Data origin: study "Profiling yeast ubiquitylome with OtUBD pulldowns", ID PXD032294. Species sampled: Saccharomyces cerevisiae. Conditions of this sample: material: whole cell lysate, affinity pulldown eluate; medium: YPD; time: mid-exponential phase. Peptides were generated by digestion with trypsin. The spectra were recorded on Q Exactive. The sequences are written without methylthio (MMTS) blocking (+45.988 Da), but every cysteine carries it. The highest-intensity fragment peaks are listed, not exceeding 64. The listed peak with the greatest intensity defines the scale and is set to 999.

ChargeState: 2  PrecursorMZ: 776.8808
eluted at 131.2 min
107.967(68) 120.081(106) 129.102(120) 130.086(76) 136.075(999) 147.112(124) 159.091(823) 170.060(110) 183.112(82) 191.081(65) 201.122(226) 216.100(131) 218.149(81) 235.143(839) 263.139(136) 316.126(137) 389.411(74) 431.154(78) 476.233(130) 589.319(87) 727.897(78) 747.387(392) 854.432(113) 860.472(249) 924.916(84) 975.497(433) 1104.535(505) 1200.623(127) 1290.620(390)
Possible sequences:
1) VYWEDLSAIEEAK	99%
Elemental formula: C71H105N15O24
Theoretical neutral mass: 1551.7457 Da
Intensity explained: 85%
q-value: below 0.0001
Protein match: Kelch repeat-containing protein 3 (KEL3, Q08979)
Observed mass: 1551.747 Da
Residues whose order the peaks leave open: V1-Y2, S7-A8
Marked peaks:
ion	m/z
imm. Y	136.075
a2	235.143
imm. W	159.091
y10	1104.535
y9	975.497
y7	747.387
y11	1290.620
y8	860.472
y2-17	201.122
int WE	316.126
b2	263.139
y4	476.233
y1	147.112
y1-18	129.102
y5	589.319
y2	218.149
int WED	431.154
y1-17	130.086